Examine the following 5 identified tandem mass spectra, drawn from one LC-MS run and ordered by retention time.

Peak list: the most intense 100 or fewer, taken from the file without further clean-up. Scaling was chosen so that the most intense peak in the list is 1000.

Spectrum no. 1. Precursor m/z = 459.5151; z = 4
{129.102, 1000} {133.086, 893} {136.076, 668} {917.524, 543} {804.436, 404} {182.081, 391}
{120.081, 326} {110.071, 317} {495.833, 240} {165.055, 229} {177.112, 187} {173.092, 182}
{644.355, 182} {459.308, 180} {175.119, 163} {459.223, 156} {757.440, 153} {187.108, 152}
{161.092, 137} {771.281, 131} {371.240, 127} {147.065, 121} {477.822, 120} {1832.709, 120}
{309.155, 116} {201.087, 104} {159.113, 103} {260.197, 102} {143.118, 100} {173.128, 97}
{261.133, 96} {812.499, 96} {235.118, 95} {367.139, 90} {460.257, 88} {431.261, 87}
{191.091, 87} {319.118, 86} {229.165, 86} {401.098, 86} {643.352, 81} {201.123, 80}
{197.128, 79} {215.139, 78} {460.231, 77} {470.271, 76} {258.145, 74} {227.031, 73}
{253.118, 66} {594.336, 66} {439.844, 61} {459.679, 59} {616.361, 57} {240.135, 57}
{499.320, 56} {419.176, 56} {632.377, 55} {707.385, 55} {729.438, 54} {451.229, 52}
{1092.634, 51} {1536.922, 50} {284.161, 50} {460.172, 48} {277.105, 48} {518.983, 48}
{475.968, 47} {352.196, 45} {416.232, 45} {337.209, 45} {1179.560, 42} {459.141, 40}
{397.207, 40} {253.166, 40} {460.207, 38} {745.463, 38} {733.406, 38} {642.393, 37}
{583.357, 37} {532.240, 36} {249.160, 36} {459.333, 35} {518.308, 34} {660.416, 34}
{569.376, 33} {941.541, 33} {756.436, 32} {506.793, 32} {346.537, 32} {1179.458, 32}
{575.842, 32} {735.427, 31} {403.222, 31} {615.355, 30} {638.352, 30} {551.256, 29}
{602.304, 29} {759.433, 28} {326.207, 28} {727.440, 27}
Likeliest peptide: AEIRLVSKDGKSKGIAY
How sure: fairly high
Alternatives: -
Chemical formula: C81H139N23O25
Monoisotopic mass: 1834.0312 Da
Matched intensity: 14%
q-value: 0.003
From protein: Nucleolin (NCL, P19338)
Labelled peaks: y(1) +Y 182.08 | y(2) +A 253.12 | y(6) 638.35 | b(2) +AE 201.09 | b(4) +IR 470.27 | b(5) +L 583.36 | b(9)++ 506.79 | b(14)++ 735.43 | a(2) 173.09 | Imm-Y 136.08

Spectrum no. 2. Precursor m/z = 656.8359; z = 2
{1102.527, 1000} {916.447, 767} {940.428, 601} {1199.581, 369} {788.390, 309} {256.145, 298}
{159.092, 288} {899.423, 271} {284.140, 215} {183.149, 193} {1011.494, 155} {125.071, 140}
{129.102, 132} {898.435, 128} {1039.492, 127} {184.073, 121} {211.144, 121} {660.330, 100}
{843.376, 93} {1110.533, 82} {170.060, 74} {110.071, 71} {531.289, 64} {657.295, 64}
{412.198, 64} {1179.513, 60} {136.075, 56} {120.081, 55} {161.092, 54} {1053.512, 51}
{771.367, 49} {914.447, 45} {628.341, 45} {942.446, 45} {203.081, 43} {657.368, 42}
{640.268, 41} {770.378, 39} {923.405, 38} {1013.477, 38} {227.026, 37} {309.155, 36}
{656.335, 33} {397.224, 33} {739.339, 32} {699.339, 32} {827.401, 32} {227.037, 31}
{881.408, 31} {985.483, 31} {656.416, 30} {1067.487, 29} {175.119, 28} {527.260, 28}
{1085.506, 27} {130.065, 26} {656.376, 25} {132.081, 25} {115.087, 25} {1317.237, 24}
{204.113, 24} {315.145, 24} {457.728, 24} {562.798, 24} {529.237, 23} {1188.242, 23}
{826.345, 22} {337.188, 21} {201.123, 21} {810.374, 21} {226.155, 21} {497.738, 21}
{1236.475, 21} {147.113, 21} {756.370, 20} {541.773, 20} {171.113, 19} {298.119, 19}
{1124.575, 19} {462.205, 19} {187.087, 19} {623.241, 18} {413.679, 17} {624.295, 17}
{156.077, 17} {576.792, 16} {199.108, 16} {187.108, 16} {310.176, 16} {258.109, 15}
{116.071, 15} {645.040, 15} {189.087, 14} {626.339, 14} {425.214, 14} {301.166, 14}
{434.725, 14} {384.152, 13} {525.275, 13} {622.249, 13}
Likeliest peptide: LPWQQERDVAA
How sure: high
Alternatives: -
Chemical formula: C58H89N17O18
Monoisotopic mass: 1311.6571 Da
Matched intensity: 58%
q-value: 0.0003
From protein: Transport and Golgi organization protein 1 homolog (MIA3, Q5JRA6)
Labelled peaks: y(2) +AA 161.09 | y(5) +RDV 531.29 | y(6) +E 660.33 | y(7) +Q 788.39 | y(8) +Q 916.45 | y(9) +W 1102.53 | y(10) +P 1199.58 | b(2) +LP 211.14 | b(3) +W 397.22 | b(8) 1053.51 | b(8)++ 527.26 | b(9)++ +V 576.79 | y(7)-H2O 770.38 | y(7)-NH3 771.37 | y(8)-H2O 898.44 | y(8)-NH3 899.42 | y(9)-NH3 1085.51 | a(2) 183.15 | int. VA 171.11 | int. PW-CO 256.15 | int. QE 258.11 | int. PW 284.14 | int. WQ 315.15 | int. PWQ 412.20 | int. QERD 529.24 | Imm-W 159.09

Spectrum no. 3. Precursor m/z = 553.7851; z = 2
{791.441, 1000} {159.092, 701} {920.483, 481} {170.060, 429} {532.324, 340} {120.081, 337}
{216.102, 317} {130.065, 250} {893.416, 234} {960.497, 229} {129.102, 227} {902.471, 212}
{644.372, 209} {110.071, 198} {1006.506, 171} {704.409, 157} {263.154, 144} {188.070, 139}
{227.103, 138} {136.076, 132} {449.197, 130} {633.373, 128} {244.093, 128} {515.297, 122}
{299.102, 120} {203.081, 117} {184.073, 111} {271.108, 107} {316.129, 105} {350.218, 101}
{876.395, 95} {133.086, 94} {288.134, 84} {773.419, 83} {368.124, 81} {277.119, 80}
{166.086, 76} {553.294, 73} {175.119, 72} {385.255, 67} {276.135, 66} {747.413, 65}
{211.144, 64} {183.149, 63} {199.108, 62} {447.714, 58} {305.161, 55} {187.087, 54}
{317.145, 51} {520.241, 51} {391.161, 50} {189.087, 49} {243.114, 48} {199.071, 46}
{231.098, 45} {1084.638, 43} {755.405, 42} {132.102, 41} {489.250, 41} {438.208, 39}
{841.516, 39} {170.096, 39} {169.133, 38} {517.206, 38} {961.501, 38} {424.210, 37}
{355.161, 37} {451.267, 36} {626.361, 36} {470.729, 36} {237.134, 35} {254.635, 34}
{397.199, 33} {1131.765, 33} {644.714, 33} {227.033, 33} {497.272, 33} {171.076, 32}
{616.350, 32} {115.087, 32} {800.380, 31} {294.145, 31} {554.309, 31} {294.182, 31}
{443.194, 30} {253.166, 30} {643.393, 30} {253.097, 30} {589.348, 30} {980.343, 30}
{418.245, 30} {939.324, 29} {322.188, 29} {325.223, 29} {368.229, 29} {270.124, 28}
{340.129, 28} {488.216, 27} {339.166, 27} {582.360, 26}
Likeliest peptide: WESATPLRF
How sure: high
Alternatives: -
Chemical formula: C52H75N13O14
Monoisotopic mass: 1105.5556 Da
Matched intensity: 38%
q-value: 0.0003
From protein: Matrix metalloproteinase-14 (MMP14, P50281)
Labelled peaks: y(1) +F 166.09 | y(2) +R 322.19 | y(4) +PL 532.32 | y(5) +T 633.37 | y(6) +A 704.41 | y(7) +S 791.44 | y(8) +E 920.48 | b(2) +WE 316.13 | y(2)-NH3 305.16 | y(3)-NH3 418.25 | y(4)-NH3 515.30 | y(5)-NH3 616.35 | y(8)-H2O 902.47 | a(2) 288.13 | Imm-F 120.08 | Imm-W 159.09

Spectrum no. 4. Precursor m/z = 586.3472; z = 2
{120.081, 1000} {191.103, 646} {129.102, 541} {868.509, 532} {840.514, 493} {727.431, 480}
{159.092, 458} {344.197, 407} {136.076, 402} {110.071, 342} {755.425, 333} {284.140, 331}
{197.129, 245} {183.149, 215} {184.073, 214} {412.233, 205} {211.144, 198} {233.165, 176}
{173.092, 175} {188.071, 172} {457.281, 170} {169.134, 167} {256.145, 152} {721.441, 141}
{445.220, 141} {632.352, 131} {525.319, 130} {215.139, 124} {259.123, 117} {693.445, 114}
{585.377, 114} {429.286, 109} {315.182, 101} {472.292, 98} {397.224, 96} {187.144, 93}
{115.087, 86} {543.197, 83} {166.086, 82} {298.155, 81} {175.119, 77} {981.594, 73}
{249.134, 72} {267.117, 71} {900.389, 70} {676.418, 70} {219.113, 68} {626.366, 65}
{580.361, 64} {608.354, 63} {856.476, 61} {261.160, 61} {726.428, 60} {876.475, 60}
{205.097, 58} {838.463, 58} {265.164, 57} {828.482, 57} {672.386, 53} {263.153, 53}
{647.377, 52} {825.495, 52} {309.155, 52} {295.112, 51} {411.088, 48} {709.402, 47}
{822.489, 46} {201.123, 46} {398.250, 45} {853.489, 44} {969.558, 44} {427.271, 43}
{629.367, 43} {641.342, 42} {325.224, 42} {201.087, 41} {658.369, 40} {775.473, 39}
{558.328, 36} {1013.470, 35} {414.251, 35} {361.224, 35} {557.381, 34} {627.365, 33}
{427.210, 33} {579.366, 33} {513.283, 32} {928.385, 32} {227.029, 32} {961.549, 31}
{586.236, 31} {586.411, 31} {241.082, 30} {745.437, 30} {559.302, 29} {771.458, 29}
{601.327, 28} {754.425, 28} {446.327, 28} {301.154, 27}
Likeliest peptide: LPWKPVFITA
How sure: high
Alternatives: -
Chemical formula: C60H90N12O12
Monoisotopic mass: 1170.6801 Da
Matched intensity: 46%
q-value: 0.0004
From protein: Transport and Golgi organization protein 1 homolog (MIA3, Q5JRA6)
Labelled peaks: y(2) +TA 191.10 | y(6) 647.38 | y(7) +K 775.47 | y(8) +W 961.55 | b(2) +LP 211.14 | b(3) +W 397.22 | b(4) +K 525.32 | b(6) +PV 721.44 | b(6)++ 361.22 | b(7) +F 868.51 | b(8) +I 981.59 | y(2)-H2O 173.09 | y(6)-H2O 629.37 | a(2) 183.15 | a(6) 693.45 | a(7) 840.51 | int. KPV 325.22 | int. PVF 344.20 | int. PWK 412.23 | int. PVFI 457.28 | int. KPVF 472.29 | int. PVFIT 558.33 | int. PWKPV 608.35 | int. PWKPVF 755.43 | Imm-F 120.08 | Imm-W 159.09

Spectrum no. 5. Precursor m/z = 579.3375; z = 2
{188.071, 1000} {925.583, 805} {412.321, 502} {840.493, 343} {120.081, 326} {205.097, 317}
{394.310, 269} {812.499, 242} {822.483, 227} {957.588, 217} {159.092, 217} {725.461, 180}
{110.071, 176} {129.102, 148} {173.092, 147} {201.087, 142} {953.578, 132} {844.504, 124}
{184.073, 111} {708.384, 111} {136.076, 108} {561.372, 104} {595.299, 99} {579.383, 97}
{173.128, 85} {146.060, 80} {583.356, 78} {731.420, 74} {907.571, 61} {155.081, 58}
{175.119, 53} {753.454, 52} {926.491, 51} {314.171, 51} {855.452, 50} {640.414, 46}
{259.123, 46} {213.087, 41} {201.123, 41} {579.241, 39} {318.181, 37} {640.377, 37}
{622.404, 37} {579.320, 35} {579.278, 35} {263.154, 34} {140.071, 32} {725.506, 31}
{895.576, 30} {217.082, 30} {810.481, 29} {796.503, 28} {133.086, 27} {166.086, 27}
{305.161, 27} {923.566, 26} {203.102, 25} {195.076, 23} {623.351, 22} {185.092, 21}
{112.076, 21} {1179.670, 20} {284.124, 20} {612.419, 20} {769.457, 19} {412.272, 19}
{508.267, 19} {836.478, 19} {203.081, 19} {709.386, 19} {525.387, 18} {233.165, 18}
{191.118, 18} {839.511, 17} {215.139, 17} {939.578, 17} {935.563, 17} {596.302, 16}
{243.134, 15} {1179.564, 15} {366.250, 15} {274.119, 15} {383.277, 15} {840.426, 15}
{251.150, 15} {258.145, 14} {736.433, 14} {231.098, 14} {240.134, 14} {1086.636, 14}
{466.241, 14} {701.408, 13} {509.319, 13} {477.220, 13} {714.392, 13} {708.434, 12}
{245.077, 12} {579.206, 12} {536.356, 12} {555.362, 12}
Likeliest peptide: AELLRGLSLW
How sure: high
Alternatives: -
Chemical formula: C54H88N14O14
Monoisotopic mass: 1156.6604 Da
Matched intensity: 41%
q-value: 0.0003
From protein: F-box/LRR-repeat protein 5 (FBXL5, Q9UKA1)
Labelled peaks: y(1) +W 205.10 | y(2) +L 318.18 | y(6) 731.42 | y(7) +L 844.50 | y(8) +L 957.59 | y(9) +E 1086.64 | b(2) +AE 201.09 | b(3) +L 314.17 | b(5) +LR 583.36 | b(6) +G 640.38 | b(7) +L 753.45 | b(8) +S 840.49 | b(9) +L 953.58 | y(6)-NH3 714.39 | y(8)-H2O 939.58 | b(6)-NH3 623.35 | b(7)-NH3 736.43 | b(8)-H2O 822.48 | b(9)-H2O 935.56 | a(2) 173.09 | a(5) 555.36 | a(8) 812.50 | a(9) 925.58 | int. GLS-H2O 240.13 | int. GLS 258.15 | int. LLR 383.28 | Imm-W 159.09
Another precursor seems to contribute: ETAFLSWFR, charge 2, m/z 578.79; its peaks: y(1) 175.12 | b(2) 231.10 | y(3) 508.27 | y(4) 595.30 | y(5) 708.38 | y(6) 855.45 | y(7) 926.49

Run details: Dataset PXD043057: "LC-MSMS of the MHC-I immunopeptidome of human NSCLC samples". Origin (species): Homo sapiens. Sample conditions: material: lung tumor tissue; clinical group: non-small cell lung carcinoma; extract: MHC class I immunoprecipitation (W6/32), eluted peptides. No digest: the peptides were measured without adding a protease. The experiment used orbitrap as its mass spectrometer.